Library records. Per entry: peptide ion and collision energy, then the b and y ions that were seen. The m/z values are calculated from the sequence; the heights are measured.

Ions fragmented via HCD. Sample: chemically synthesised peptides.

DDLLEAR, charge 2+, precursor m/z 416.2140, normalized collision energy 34
175.12	96	y1+
231.06	32	b2+
246.16	76	y2+
301.19	4	y5++
344.15	7	b3+
375.20	72	y3+
488.28	100	y4+
586.27	16	b5+
601.37	42	y5+
716.39	5	y6+

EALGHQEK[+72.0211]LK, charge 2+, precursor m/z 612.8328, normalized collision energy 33
147.11	100	y1+
201.09	63	b2+
260.20	27	y2+
314.17	12	b3+
427.74	43	y6++
456.25	44	y7++
460.31	10	y3+
483.24	10	b8++
508.25	8	b5+
512.79	36	y8++
548.31	12	y9++
589.36	20	y4+
636.31	10	b6+
717.41	37	y5+
854.47	20	y6+
911.49	57	y7+
965.47	23	b8+
1024.58	13	y8+

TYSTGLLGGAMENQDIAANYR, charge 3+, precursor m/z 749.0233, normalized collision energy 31
175.12	36	y1+
262.13	8	y4++
265.12	12	b2+
297.65	1	y5++
338.18	36	y2+
352.15	3	b3+
354.20	5	y6++
452.23	19	y3+
475.74	1	y8++
510.22	1	b5+
523.26	37	y4+
532.76	1	y9++
594.30	100	y5+
597.28	7	y10++
623.30	9	b6+
698.32	1	y12++
707.38	42	y6+
736.39	7	b7+
755.34	1	y14++
793.41	4	b8+
811.88	1	y15++
822.41	34	y7+
850.43	7	b9+
921.47	11	b10+
947.46	1	y18++
950.47	19	y8+
1064.51	17	y9+
1181.55	2	b12+
1193.55	14	y10+
1295.59	1	b13+
1324.59	4	y11+
1452.65	2	y13+
1509.68	2	y14+
1538.68	3	b15+

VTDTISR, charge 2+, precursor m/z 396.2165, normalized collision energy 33
175.12	96	y1+
201.12	12	b2+
262.15	37	y2+
375.24	100	y3+

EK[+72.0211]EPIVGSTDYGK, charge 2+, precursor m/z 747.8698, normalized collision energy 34
147.11	27	y1+
204.13	13	y2+
330.17	41	b2+
367.20	20	y3+
459.21	26	b3+
482.22	12	y4+
583.27	13	y5+
727.33	67	y7+
826.39	64	y8+
939.48	10	y9+
1036.53	100	y10+
1165.57	21	y11+

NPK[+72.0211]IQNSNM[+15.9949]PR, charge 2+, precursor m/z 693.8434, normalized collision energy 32
175.12	26	y1+
212.10	8	b2+
272.17	26	y2+
412.22	100	b3+
419.21	4	y3+
427.72	2	b7++
488.24	3	y8++
533.25	7	y4+
588.30	5	y9++
606.79	1	b10++
620.28	23	y5+
636.82	63	y10++
653.36	2	b5+
734.33	44	y6+
854.44	1	b7+
862.38	72	y7+
975.47	60	y8+
1115.52	3	b9+
1175.58	17	y9+

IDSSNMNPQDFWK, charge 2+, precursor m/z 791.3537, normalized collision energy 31
147.11	40	y1+
229.12	53	b2+
316.15	26	b3+
333.19	19	y2+
403.18	1	b4+
480.26	21	y3+
533.24	6	y8++
590.27	2	y9++
595.29	46	y4+
648.27	5	b6+
723.35	7	y5+
820.40	100	y6+
859.36	1	b8+
934.44	41	y7+
1065.48	7	y8+
1179.53	15	y9+
1266.56	6	y10+
1353.59	8	y11+
1468.62	5	y12+

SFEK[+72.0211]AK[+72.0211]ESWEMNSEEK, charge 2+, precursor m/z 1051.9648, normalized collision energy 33
147.11	31	y1+
235.11	60	b2+
364.15	34	b3+
492.23	47	y4+
564.27	33	b4+
606.27	47	y5+
635.30	45	b5+
737.31	100	y6+
866.36	52	y7+
1139.47	96	y9+
1268.51	62	y10+
1468.63	68	y11+
1539.66	47	y12+

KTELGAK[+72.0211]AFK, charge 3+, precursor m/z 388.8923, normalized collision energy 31
147.11	99	y1+
183.11	4	y3++
230.15	13	b2+
236.64	1	b4++
265.15	3	b5++
283.17	42	y4++
294.18	72	y2+
318.69	18	y5++
347.20	8	y6++
359.19	62	b3+
365.22	100	y3+
400.73	1	b7++
436.25	4	b8++
472.28	27	b4+
509.78	3	b9++
529.30	69	b5+
565.33	86	y4+
600.34	26	b6+
636.37	47	y5+
693.39	43	y6+
800.45	10	b7+
806.48	1	y7+
871.49	2	b8+